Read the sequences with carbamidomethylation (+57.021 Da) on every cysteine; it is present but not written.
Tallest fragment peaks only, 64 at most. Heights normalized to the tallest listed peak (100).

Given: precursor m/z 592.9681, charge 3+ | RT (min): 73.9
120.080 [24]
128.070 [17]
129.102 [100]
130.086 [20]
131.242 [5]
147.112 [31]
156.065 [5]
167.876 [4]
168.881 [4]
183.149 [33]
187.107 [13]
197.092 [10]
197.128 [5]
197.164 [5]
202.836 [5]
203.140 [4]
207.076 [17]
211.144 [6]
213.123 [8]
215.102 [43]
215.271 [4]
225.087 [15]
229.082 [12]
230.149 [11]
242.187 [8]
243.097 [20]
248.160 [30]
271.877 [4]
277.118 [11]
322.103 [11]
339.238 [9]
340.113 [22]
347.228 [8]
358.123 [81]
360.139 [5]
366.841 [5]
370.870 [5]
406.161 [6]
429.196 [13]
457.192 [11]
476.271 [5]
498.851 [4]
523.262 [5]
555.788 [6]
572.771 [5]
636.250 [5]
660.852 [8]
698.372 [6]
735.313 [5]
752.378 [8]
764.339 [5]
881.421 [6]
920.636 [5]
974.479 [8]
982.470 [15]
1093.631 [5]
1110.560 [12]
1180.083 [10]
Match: (+26)-ESDVPLKTEEFEVTK
Reliability: fairly confident
Next best: -
Mods: an acetaldehyde adduct on the N-terminus | Backbone bonds with an ion: 12 of 14 | Source protein: Myeloid-derived growth factor (MYDGF, Q969H8) | Protein positions: 131-145 | Taxon: Homo sapiens | Residues whose order the peaks leave open: P5-L6, E10-F11
Ions assigned:
120.080 [24] "Imm-F"
128.070 [17] "a1"
129.102 [100] "y1-H2O"
130.086 [20] "y1-NH3"
131.242 [5] "none"
147.112 [31] "y1"
156.065 [5] "b1"
167.876 [4] "none"
168.881 [4] "none"
183.149 [33] "internal PL-CO"
187.107 [13] "none"
197.092 [10] "none"
197.128 [5] "internal VP"
197.164 [5] "none"
202.836 [5] "none"
203.140 [4] "none"
207.076 [17] "none"
211.144 [6] "internal PL"
213.123 [8] "none"
215.102 [43] "a2"
215.271 [4] "none"
225.087 [15] "b2-H2O"
229.082 [12] "none"
230.149 [11] "y2-H2O"
242.187 [8] "internal LK"
243.097 [20] "b2"
248.160 [30] "y2"
271.877 [4] "none"
277.118 [11] "internal EF"
322.103 [11] "none"
339.238 [9] "internal PLK"
340.113 [22] "b3-H2O"
347.228 [8] "y3"
358.123 [81] "b3"
360.139 [5] "internal TEE"
366.841 [5] "none"
370.870 [5] "none"
406.161 [6] "internal EEF"
429.196 [13] "a4"
457.192 [11] "b4"
476.271 [5] "y4"
498.851 [4] "none"
523.262 [5] "none"
555.788 [6] "y9^2+"
572.771 [5] "none"
636.250 [5] "none"
660.852 [8] "y11^2+"
698.372 [6] "internal PLKTEE"
735.313 [5] "none"
752.378 [8] "y6"
764.339 [5] "none"
881.421 [6] "y7"
920.636 [5] "none"
974.479 [8] "none"
982.470 [15] "y8"
1093.631 [5] "none"
1110.560 [12] "y9"
1180.083 [10] "none"

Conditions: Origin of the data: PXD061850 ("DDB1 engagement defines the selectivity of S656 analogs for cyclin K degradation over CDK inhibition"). This sample is of Homo sapiens origin. The study characterises S656, a molecular glue degrader that drives CRL4-dependent degradation of cyclin K, found in a phenotypic screen of primary acute myeloid leukemia specimens. Whole-proteome mass spectrometry compared OCI-AML5 cells treated for 5 hours with 8 µM S656 or DMSO vehicle in biological triplicate. Sample details: strain: OCI-AML5; material: cells. Digestion protease: trypsin. Peptides were fragmented with HCD and the spectra were recorded on Q Exactive HF.